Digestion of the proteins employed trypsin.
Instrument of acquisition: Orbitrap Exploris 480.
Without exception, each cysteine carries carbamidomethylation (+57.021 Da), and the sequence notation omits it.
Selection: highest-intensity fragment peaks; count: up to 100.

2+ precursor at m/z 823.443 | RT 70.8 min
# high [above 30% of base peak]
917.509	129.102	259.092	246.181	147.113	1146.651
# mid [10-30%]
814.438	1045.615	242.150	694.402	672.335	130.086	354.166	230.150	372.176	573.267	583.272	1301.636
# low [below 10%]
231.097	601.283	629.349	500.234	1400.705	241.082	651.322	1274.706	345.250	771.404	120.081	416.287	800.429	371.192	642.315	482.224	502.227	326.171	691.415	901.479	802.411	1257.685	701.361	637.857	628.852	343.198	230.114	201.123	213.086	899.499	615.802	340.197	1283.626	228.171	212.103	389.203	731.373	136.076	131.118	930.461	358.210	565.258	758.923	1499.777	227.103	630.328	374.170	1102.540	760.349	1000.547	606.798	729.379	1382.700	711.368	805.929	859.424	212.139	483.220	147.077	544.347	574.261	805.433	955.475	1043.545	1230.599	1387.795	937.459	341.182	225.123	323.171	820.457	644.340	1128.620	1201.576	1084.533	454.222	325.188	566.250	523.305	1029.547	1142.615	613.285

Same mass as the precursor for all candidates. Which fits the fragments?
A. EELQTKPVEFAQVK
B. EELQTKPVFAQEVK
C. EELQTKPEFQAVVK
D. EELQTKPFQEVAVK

C, sequence EELQTKPEFQAVVK. Matched b and y fragment ions: 19 for A, 19 for B, 28 for C and 22 for D.

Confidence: 0.99
Labelled peaks:
120.081: F immonium
129.102: y1-H2O
130.086: y1-NH3
147.113: y1
212.103: int(QT-H2O)
212.139: int(TK-H2O)
227.103: int(PE)
228.171: y2-H2O
230.114: int(QT)
230.150: int(TK)
231.097: a2
241.082: b2-H2O
242.150: int(LQ)
246.181: y2
259.092: b2
325.188: int(LQT-H2O)
340.197: int(QTK-H2O)
343.198: int(LQT)
345.250: y3
354.166: b3-H2O
358.210: int(QTK)
371.192: int(ELQ)
372.176: b3
374.170: int(PEF)
416.287: y4
482.224: b4-H2O
500.234: b4
502.227: int(PEFQ)
523.305: y9++
544.347: y5
573.267: int(PEFQA)
583.272: b5-H2O
601.283: b5
606.798: b10-H2O++
615.802: b10++
628.852: y11-H2O++
629.349: y11-NH3++
637.857: y11++
642.315: b11-H2O++
651.322: b11++
672.335: int(PEFQAV)
691.415: y6
694.402: y12++
711.368: b6-H2O
729.379: b6
758.923: y13++
814.438: precursor-H2O++
820.457: y7
899.499: y8-H2O
917.509: y8
937.459: b8-H2O
955.475: b8
1084.533: b9-H2O
1102.540: b9
1146.651: y10
1230.599: b10
1257.685: y11-NH3
1274.706: y11
1283.626: b11-H2O
1301.636: b11
1382.700: b12-H2O
1387.795: y12
1400.705: b12
1499.777: b13